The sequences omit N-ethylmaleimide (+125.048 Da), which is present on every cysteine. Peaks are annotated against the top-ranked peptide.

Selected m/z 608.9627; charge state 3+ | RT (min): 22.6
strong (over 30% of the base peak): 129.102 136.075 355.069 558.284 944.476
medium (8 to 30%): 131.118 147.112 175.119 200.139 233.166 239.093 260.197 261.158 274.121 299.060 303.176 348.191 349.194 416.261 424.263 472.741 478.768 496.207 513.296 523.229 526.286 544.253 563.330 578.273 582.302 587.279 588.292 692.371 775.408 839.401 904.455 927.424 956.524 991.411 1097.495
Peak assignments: 175.119 = y1, 303.176 = y2, 416.261 = y3, 513.296 = b4, 563.330 = y4, 692.371 = y5, 775.408 = y6-CH4SO, 839.401 = y6, 904.455 = y7-CH4SO, 1097.495 = y8
Shortlist:
1. RKPMSQEEM(ox)EFIQR (confidence 99%)
Modifications: oxidation on M9
Formula: C76H125N23O25S2
Calculated monoisotopic mass: 1823.8658 Da
Matched intensity: 21%
Bond coverage: 8 of 13
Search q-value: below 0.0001
Observed mass: 1823.866 Da
Order not fixed by the main ion series: R1-M4, S5-Q6

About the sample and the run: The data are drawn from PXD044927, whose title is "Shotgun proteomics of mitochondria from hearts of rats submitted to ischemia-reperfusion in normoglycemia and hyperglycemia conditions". Organism(s): Rattus norvegicus. Experimental condition: material: cardiac mitochondria; treatment: ex vivo ischemia-reperfusion; medium: hyperglycemic Krebs-Henseleit buffer. Digestion of the proteins employed trypsin. The spectra were recorded on Q Exactive HF.